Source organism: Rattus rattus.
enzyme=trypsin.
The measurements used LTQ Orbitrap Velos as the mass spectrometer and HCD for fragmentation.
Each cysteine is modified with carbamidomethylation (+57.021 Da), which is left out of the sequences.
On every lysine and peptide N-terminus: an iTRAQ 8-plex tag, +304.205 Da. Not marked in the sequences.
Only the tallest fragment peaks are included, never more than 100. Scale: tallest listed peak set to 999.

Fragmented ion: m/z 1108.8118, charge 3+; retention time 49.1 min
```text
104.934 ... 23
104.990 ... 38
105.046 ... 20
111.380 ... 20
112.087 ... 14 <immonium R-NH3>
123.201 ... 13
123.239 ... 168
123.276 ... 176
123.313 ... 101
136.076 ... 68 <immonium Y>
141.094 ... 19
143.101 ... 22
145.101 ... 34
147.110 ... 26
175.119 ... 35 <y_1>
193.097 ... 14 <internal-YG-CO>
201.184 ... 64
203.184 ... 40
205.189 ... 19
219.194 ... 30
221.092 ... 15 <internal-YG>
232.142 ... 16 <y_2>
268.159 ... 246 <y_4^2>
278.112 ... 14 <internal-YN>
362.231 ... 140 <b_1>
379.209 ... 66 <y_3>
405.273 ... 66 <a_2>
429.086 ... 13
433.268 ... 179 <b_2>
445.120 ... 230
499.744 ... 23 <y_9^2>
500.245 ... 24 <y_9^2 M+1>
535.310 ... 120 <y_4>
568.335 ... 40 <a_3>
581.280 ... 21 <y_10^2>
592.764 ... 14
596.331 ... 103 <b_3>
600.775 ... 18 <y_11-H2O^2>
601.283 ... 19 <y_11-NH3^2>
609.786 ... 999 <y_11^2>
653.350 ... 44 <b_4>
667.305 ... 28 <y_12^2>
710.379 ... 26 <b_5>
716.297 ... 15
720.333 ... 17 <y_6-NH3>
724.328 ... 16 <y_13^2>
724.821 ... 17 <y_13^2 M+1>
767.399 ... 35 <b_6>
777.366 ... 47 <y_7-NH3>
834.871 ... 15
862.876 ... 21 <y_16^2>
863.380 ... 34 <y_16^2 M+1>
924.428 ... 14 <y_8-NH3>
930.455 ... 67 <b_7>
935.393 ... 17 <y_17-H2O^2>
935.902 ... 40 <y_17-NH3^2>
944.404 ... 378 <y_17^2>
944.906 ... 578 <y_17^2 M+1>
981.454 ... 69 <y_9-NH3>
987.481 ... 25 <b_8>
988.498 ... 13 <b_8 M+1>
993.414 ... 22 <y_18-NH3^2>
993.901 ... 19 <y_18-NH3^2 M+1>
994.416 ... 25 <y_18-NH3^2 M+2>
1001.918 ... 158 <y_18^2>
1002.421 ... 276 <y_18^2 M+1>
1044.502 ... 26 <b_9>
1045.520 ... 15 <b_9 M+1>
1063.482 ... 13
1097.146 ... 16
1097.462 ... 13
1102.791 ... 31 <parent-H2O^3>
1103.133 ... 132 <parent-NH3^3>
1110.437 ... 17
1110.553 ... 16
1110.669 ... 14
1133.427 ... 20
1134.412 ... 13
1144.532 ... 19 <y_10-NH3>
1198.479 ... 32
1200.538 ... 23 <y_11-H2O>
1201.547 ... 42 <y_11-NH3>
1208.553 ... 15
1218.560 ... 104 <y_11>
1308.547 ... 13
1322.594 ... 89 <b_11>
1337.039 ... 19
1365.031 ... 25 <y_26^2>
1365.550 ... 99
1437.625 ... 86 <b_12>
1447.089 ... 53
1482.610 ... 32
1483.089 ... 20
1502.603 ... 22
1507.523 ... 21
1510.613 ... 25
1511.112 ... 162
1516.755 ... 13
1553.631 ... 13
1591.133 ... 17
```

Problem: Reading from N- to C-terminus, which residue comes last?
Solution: Arginine, R.

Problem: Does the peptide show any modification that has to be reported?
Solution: No reportable modification.

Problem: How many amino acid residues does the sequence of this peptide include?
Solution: 29 residues.

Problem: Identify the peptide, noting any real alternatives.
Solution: GAYGGGYGGYDDYGGYNDGYGFGSDRFGR (confident)

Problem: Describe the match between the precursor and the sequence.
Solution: The calculated m/z is 1108.8114, so the error is +0.4 ppm.